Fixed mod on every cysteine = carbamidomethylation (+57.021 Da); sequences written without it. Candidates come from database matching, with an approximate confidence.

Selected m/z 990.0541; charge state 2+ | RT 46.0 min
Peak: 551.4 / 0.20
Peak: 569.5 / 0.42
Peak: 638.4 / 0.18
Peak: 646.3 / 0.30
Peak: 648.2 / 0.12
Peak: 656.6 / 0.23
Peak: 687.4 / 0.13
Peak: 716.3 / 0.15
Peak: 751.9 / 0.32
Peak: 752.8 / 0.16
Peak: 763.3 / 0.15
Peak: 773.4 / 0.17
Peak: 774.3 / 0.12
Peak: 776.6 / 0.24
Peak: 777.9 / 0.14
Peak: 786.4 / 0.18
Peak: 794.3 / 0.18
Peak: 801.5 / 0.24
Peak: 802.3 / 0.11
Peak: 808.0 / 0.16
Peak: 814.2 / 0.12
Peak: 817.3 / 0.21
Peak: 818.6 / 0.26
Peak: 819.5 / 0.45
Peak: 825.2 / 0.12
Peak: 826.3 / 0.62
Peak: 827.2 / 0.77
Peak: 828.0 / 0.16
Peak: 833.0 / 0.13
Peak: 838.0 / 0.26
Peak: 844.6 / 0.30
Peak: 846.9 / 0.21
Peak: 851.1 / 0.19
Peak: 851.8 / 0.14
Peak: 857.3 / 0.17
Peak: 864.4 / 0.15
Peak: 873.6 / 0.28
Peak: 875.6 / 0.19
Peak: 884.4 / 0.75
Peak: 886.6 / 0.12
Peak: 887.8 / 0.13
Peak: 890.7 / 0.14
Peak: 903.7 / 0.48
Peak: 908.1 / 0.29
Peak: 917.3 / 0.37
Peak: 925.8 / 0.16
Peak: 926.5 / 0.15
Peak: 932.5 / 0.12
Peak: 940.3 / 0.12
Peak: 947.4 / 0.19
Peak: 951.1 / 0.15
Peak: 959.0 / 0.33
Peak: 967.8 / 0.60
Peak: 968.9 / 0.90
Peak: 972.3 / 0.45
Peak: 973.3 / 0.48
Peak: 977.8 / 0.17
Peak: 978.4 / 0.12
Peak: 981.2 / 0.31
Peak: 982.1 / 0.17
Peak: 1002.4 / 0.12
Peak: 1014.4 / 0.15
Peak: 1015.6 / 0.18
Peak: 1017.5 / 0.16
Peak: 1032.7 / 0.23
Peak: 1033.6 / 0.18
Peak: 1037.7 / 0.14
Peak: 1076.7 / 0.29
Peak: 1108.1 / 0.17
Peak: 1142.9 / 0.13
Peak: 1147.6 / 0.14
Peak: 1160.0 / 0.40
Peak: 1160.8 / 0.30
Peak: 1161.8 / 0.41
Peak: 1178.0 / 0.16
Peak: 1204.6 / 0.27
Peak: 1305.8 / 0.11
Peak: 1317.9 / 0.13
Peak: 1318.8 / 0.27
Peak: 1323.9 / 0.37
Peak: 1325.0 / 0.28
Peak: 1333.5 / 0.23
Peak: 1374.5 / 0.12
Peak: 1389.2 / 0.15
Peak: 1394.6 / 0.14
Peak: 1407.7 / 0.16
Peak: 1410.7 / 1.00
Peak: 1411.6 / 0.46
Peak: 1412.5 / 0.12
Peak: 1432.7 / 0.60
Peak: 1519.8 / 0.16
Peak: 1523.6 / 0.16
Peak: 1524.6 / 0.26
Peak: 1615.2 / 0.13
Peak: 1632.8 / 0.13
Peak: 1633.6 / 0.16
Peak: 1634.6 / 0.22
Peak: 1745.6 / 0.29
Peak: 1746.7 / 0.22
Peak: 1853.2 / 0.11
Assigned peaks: 646.3 (y6) | 903.7 (y8 +QE) | 1032.7 (y9 +E) | 1323.9 (y11 +YK) | 1410.7 (y12 +S) | 826.3 (y14^2 +KL) | 884.4 (y15^2 +D) | 569.5 (b5) | 656.6 (b6 +S) | 819.5 (b7 +Y) | 947.4 (b8 +K) | 1076.7 (b9 +E) | 1204.6 (b10 +Q) | 1432.7 (b12 +EV) | 1519.8 (b13 +S) | 1632.8 (b14 +L) | 917.3 (b16^2 +LS) | 551.4 (b5-H2O) | 638.4 (b6-H2O) | 801.5 (b7-H2O) | 1305.8 (y11-H2O or a11) | 981.2 (p-H2O^2) | 1033.6 (y9 M+1) | 1325.0 (y11 M+1) | 1411.6 (y12 M+1) | 1633.6 (b14 M+1)
Candidates:
* IVDKLSYKEQEVSLLSK, 0.99
Formula: C89H151N21O29
Calculated mass: 1978.0987 Da
Explained intensity: 36%
Bond coverage: 13 of 16
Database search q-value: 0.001
Measured neutral mass: 1978.094 Da

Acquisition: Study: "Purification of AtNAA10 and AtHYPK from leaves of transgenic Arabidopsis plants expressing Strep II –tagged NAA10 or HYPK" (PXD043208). Sample source (organism): Arabidopsis thaliana. Proteins were proteolysed with trypsin. Instrument = Q Exactive HF; fragmentation = CID. MS2 resolution: low (0.5 m/z tolerance).